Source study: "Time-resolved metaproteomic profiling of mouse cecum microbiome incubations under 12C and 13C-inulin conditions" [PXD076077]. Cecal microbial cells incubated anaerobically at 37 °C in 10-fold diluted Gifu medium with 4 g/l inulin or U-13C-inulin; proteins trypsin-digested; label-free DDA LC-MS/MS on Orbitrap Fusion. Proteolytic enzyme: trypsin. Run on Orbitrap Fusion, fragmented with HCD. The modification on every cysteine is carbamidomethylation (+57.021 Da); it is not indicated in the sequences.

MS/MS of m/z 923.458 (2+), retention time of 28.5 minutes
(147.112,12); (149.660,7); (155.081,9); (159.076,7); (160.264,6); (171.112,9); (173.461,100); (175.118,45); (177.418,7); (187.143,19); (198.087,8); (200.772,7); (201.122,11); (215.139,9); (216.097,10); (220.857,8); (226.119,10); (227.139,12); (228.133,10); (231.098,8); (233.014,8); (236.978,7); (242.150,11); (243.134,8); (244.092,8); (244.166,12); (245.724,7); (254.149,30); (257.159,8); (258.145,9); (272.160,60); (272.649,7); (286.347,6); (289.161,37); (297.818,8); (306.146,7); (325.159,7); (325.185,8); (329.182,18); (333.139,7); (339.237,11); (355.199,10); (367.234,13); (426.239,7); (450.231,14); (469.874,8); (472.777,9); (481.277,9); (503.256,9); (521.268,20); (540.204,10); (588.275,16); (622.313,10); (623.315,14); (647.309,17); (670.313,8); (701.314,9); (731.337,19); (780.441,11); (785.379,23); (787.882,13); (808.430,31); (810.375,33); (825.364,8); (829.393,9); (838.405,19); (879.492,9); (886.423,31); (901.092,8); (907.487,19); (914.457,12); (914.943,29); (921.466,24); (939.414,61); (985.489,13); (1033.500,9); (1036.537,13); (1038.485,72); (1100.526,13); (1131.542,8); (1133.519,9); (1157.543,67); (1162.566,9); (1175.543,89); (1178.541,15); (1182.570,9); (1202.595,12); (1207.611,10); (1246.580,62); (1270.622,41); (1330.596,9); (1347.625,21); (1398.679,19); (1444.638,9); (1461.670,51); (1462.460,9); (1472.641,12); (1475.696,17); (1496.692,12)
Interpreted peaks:
175.118: y1 +R
289.161: y2 +N
647.309: y5 +QTE
810.375: y6 +Y
939.414: y7 +E
1038.485: y8 +V
1175.543: y9 +H
588.275: y9^2
1246.580: y10 +A
1347.625: y11 +T
1461.670: y12 +N
731.337: y12^2
787.882: y13^2 +I
838.405: y14^2 +T
171.112: b2 +GI
272.160: b3 +T
808.430: b8
1036.537: b10 +VE
1157.543: y9-18
1330.596: y11-17
1444.638: y12-17
829.393: y14-18^2
254.149: b3-18
367.234: b4-18
481.277: b5-18
1182.570: b11-17
244.166: a3
780.441: a8
914.457: p-18^2
914.943: p-17^2
187.143: int(IT-28)
198.087: int(NT-18)
215.139: int(IT)
216.097: int(NT)
228.133: int(IN)
231.098: int(TE)
244.092: int(EN)
329.182: int(TIN)
Top hit: GITINTAHVEYQTENR, near certain
Theoretical neutral mass: 1844.9017 Da
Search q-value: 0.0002
Observed mass: 1844.901 Da
Order not shown by the fragments: G1-I2, Q12-E14